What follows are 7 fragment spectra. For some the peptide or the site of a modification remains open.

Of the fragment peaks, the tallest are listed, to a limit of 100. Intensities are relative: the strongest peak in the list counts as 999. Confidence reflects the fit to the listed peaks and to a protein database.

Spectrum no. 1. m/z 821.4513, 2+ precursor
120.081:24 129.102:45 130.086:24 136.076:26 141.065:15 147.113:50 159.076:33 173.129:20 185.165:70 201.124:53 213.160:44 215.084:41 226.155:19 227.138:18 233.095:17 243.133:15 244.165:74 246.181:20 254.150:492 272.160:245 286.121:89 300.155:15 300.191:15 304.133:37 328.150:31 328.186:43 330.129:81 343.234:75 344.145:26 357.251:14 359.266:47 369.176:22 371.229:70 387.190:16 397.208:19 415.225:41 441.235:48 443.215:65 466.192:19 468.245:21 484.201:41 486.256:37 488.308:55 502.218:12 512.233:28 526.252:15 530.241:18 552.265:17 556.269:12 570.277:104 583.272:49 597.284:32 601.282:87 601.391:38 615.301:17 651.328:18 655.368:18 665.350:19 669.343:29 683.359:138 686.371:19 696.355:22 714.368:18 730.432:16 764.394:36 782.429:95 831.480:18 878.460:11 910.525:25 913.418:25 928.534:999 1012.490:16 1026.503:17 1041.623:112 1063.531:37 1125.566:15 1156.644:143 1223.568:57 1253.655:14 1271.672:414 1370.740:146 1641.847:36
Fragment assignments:
- y1, 147.11
- y2, 246.18
- y3, 359.27
- y4, 488.31
- y5, 601.39
- y6, 730.43
- y7, 831.48
- y8, 928.53
- y9, 1041.62
- y10, 1156.64
- y11, 1271.67
- y12, 1370.74
- b2, 159.08
- b3, 272.16
- b4, 371.23
- b5, 486.26
- b6, 601.28
- b7, 714.37
- y1-H2O, 129.10
- y1-NH3, 130.09
- y8-H2O, 910.53
- y11-H2O, 1253.66
- b2-H2O, 141.07
- b3-H2O, 254.15
- b5-H2O, 468.25
- b6-H2O, 583.27
- b7-H2O, 696.36
- a3, 244.17
- a4, 343.23
- a7, 686.37
- int. SL-CO, 173.13
- int. LV-CO, 185.17
- int. SL, 201.12
- int. LV, 213.16
- int. EL, 243.13
- int. SLV, 300.19
- int. PTE, 328.15
- int. LVD, 328.19
- int. VDD, 330.13
- int. DDI, 344.15
- int. IPTE, 441.24
- int. LVDD, 443.22
- int. PTELE, 570.28
- int. PTELEL, 683.36
Best candidate: ASLVDDIPTELELVK
Certainty: 99%
Mods: none
Precursor mass error: +0.5 ppm
Matched intensity: 80%

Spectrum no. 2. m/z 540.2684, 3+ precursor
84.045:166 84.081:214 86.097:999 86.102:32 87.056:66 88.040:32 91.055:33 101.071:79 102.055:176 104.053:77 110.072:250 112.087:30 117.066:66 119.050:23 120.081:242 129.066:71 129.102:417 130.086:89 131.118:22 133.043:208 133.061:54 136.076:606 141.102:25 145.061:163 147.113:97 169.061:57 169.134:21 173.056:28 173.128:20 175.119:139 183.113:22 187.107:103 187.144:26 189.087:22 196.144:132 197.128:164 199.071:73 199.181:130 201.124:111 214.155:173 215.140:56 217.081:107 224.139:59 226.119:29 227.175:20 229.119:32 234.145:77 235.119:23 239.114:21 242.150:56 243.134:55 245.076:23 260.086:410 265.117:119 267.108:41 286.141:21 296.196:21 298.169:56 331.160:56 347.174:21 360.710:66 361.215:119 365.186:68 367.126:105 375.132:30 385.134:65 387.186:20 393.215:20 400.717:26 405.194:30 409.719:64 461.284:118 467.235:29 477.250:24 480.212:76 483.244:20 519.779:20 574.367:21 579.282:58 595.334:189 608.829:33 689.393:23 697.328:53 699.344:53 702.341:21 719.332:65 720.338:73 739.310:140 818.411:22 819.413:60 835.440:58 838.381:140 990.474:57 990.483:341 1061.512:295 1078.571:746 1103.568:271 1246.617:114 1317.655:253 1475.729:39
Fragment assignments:
- y1, 175.12
- y4, 461.28
- y5, 574.37
- y6, 689.39
- y7++, 409.72
- y8++, 467.24
- y9, 990.48
- y10, 1103.57
- y11++, 608.83
- y7-H2O++, 400.72
- b2-H2O, 169.06
- b4-H2O, 385.13
- a1, 102.06
- int. IGD, 286.14
- int. GSEI, 387.19
- immonium E-H2O, 84.05
- immonium K-NH3, 84.08
- immonium L/I, 86.10
- immonium D, 88.04
- immonium R-NH3, 112.09
Best candidate: EGSEIIGDEDLGKTR
Certainty: 99%
Mods: none
Precursor mass error: -0.8 ppm
Matched intensity: 26%

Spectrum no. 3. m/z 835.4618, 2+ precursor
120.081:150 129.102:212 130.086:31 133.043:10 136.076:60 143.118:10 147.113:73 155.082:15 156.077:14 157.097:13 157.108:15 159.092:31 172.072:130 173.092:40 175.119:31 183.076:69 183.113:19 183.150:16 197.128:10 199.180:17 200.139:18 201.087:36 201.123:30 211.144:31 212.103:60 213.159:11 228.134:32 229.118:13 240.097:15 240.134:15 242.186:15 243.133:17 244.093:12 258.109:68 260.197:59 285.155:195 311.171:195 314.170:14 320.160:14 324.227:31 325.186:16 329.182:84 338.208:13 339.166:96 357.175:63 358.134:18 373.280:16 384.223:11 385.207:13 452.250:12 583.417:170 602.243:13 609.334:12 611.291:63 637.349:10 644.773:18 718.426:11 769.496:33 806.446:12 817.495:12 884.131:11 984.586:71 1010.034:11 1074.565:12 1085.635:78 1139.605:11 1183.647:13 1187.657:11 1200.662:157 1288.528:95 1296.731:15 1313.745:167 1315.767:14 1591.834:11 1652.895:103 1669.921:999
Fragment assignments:
- y1, 147.11
- y2, 260.20
- y3, 373.28
- y5, 583.42
- y6, 769.50
- y8, 984.59
- y9, 1085.64
- y10, 1200.66
- y11, 1313.75
- b2, 201.09
- b3, 258.11
- b4, 357.18
- y1-H2O, 129.10
- y1-NH3, 130.09
- y2-H2O, 242.19
- b2-H2O, 183.08
- b3-H2O, 240.10
- b4-H2O, 339.17
- b5-H2O, 452.25
- a2, 173.09
- a4, 329.18
- precursor, 1669.92
- int. AGV, 228.13
- int. PLL, 324.23
- int. GVLD, 385.21
- immonium W, 159.09
Best candidate: EAGVLDTSQWPLLLK
Certainty: 99%
Mods: none
Precursor mass error: +0.2 ppm
Matched intensity: 62%

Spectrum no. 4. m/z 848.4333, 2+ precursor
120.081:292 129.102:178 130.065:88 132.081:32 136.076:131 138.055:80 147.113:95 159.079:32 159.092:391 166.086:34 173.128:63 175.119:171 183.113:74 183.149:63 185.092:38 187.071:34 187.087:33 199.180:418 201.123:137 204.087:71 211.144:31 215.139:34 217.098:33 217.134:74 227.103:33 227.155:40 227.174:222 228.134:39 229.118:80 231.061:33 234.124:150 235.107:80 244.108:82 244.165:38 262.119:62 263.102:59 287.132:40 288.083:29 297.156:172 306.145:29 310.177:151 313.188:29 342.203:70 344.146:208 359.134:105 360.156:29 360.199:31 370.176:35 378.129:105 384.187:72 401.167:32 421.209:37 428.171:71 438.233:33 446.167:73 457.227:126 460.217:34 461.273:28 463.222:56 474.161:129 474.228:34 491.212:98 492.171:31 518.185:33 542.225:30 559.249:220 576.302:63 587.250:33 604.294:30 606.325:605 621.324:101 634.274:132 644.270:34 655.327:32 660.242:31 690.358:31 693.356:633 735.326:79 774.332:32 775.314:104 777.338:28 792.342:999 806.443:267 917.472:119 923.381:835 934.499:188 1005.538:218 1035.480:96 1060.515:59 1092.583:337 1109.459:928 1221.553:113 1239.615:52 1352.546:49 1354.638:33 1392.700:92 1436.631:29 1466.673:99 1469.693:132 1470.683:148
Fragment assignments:
- y1, 147.11
- y2, 310.18
- y3, 438.23
- y5, 606.33
- y6, 693.36
- y7, 806.44
- y8, 934.50
- y9, 1005.54
- y10, 1092.58
- y11, 1239.62
- y12, 1354.64
- y13, 1469.69
- b2, 227.17
- b3, 342.20
- b4, 457.23
- b5, 604.29
- y1-H2O, 129.10
- y3-NH3, 421.21
- y8-NH3, 917.47
- a2, 199.18
- a5, 576.30
- int. PAQ, 297.16
- int. FSA, 306.15
- int. AQI, 313.19
- int. LDD, 344.15
- int. DDF, 378.13
- int. SPAQ, 384.19
- int. PAQY, 460.22
- int. LDDF, 491.21
- immonium F, 120.08
- immonium Y, 136.08
Best candidate: ILDDFSAQISPAQYK
Certainty: 99%
Mods: none
Precursor mass error: +0.3 ppm
Matched intensity: 41%

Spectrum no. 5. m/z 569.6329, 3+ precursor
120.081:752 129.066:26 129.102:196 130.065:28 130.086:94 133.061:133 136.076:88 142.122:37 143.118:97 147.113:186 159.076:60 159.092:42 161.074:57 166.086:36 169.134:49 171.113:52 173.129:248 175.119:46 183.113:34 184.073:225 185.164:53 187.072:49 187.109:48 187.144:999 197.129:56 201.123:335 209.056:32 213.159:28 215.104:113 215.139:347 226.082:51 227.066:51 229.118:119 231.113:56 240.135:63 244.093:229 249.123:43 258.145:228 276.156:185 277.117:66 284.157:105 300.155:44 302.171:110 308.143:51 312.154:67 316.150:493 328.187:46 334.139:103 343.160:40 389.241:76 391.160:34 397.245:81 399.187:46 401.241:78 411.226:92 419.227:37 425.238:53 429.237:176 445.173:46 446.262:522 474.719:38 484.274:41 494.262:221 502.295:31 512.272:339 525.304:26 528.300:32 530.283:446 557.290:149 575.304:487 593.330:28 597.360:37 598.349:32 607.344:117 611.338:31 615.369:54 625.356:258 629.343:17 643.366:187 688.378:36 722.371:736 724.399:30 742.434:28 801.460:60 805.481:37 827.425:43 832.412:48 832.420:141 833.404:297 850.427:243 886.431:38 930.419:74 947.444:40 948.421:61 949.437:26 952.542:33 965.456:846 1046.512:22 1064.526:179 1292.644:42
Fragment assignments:
- y1, 147.11
- y2, 276.16
- y3, 389.24
- y4, 446.26
- y5, 575.30
- y6, 722.37
- y7, 850.43
- y8, 965.46
- y9, 1064.53
- y11, 1292.64
- b2, 215.14
- b3, 302.17
- b5, 530.28
- b6, 643.37
- b7, 742.43
- y1-H2O, 129.10
- y1-NH3, 130.09
- y2-H2O, 258.15
- y4-NH3, 429.24
- y5-H2O, 557.29
- y7-H2O, 832.42
- y7-NH3, 833.40
- y8-H2O, 947.44
- y8-NH3++, 474.72
- y9-H2O, 1046.51
- b2-H2O, 197.13
- b3-H2O, 284.16
- b4-H2O, 397.25
- b5-H2O, 512.27
- b6-H2O, 625.36
- a2, 187.14
- a6, 615.37
- int. GL-CO, 143.12
- int. EG-CO, 159.08
- int. GL, 171.11
- int. LS-CO, 173.13
- int. LS-H2O, 183.11
- int. IV-CO, 185.16
- int. EG, 187.07
- int. VD-CO, 187.11
- int. LS, 201.12
- int. IV, 213.16
- int. VD, 215.10
- int. LD, 229.12
- int. DQ, 244.09
- int. FE-CO, 249.12
- int. FE, 277.12
- int. EGL, 300.16
- int. SLD, 316.15
- int. DIV, 328.19
- int. FEG, 334.14
- int. VDQ, 343.16
- int. DQF, 391.16
- immonium F, 120.08
Best candidate: TLSLDIVDQFEGLEK
Certainty: 99%
Mods: none
Precursor mass error: -0.3 ppm
Matched intensity: 81%

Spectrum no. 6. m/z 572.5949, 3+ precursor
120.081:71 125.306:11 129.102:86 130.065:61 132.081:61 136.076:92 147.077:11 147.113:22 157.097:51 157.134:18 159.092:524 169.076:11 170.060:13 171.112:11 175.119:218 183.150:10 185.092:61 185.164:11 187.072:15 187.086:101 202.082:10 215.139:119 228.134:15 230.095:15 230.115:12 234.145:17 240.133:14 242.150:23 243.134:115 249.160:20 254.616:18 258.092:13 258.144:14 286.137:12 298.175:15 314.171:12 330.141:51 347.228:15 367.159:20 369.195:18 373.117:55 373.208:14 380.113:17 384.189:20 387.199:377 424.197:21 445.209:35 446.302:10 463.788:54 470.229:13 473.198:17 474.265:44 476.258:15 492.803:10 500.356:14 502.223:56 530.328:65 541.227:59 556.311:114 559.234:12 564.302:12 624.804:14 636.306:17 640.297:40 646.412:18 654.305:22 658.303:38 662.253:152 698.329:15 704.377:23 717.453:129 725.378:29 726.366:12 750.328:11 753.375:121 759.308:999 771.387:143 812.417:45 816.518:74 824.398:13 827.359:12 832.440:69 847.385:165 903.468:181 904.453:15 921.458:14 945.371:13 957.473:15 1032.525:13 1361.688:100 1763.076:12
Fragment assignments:
- y1, 175.12
- y3, 387.20
- y4, 502.22
- y5, 662.25
- y6, 759.31
- y7++, 473.20
- b2, 187.07
- b5, 559.23
- b6, 658.30
- b7, 771.39
- b8, 957.47
- b5-H2O, 541.23
- b6-H2O, 640.30
- b7-H2O, 753.38
- b8-H2O++, 470.23
- int. PC(cam)-CO, 230.10
- int. EK-H2O, 240.13
- int. PC(cam), 258.09
- int. EK, 258.14
- int. PC(cam)D, 373.12
- immonium W, 159.09
Best candidate: EGEKDVLWPC(cam)DPDR
Certainty: 99%
Mods: carbamidomethylation on C10
Precursor mass error: +0.5 ppm
Matched intensity: 52%

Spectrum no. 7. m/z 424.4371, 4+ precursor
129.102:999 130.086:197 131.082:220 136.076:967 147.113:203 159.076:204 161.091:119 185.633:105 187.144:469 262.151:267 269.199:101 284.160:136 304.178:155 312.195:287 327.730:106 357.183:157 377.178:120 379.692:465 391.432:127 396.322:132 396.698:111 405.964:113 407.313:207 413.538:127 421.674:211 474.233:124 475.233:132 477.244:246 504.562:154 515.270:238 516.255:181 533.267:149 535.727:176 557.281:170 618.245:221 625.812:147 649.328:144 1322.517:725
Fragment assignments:
- y1, 147.11
- y6++, 421.67
- y9++, 618.25
- y10, 1322.52
- b2, 159.08
- y1-H2O, 129.10
- y1-NH3, 130.09
- a2, 131.08
- immonium Y, 136.08
Best candidate: TGTISTYEHC(cam)HNM(ox)K
Certainty: 75%
Other candidates: TGTISTYEH(ox)C(cam)HNMK (5%); TGTISTYEHC(cam)H(ox)NMK (5%)
Localization is not certain.

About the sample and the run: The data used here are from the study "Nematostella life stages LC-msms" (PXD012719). This sample is of Nematostella vectensis origin. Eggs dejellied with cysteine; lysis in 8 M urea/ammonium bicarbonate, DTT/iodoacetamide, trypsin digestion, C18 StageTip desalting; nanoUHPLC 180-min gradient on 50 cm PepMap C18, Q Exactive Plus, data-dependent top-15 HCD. The proteins underwent trypsin digestion. Note that fragments of known charge are reported as if singly charged.